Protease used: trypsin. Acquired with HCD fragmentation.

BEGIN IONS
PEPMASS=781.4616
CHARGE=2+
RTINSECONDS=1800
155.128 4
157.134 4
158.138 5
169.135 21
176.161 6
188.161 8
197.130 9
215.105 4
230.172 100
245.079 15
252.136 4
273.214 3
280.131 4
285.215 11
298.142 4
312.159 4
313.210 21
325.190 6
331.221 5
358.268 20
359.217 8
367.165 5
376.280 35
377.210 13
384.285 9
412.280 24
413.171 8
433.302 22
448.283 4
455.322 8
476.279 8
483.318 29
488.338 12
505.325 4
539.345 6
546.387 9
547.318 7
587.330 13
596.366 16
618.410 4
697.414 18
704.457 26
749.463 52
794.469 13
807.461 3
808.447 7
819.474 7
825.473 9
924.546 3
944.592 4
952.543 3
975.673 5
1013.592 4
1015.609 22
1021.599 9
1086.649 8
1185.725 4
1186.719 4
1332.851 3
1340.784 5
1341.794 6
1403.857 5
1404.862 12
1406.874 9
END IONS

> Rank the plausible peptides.
(+229.16)-M(+15.99)VAPVDGTIGK(+229.16) (confident, 99%)

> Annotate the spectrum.
* 230.172 = cleaved tag
* 312.159 = PVD internal
* 358.268 = y1-18
* 376.280 = y1
* 377.210 = b1
* 412.280 = b2-64
* 433.302 = y2
* 448.283 = a2
* 476.279 = b2
* 483.318 = b3-64
* 546.387 = y3
* 547.318 = b3
* 704.457 = y5
* 749.463 = parent-64^2
* 794.469 = b6-64
* 952.543 = b8-64
* 1015.609 = y8
* 1086.649 = y9
* 1185.725 = y10
* 1186.719 = y10 isotope

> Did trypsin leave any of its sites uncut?
No.

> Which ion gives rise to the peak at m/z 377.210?
The identity of the m/z 377.210 peak is b1: the first residue (M), charge 1+.